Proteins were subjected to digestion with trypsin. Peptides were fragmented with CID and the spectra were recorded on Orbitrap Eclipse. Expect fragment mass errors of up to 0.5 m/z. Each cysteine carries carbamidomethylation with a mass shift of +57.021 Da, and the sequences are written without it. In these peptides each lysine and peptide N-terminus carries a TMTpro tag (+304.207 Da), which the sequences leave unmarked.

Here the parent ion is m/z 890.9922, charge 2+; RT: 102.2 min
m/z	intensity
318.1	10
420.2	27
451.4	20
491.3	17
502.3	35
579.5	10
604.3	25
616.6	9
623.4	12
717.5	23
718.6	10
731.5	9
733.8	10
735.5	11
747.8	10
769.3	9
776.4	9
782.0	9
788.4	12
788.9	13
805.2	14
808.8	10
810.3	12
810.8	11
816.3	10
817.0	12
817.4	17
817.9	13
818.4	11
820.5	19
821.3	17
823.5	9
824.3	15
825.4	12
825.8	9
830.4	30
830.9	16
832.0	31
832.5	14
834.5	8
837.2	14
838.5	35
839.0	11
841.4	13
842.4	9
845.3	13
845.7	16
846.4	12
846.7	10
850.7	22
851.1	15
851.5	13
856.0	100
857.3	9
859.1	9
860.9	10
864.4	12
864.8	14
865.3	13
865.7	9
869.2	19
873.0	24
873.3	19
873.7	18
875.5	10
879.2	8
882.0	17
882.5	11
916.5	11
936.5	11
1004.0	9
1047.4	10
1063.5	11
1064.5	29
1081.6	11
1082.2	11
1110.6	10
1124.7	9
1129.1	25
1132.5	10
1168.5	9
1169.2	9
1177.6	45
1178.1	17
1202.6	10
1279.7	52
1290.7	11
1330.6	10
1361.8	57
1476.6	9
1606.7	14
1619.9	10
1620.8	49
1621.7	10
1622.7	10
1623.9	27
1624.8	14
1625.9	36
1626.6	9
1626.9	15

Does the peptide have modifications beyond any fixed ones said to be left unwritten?
No, none.

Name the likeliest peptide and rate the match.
{"DALIQAFTDVVER": 0.99}

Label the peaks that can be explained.
- b1, 420.2
- b2, 491.3
- y4, 502.3
- b3, 604.3
- b4, 717.5
- b4 M+1, 718.6
- precursor-18(2+), 882.0
- b6, 916.5
- y8, 936.5
- y9, 1064.5
- y10, 1177.6
- b9, 1279.7
- y11, 1290.7
- y12, 1361.8

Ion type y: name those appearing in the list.
y4, y8, y9, y10, y11 and y12.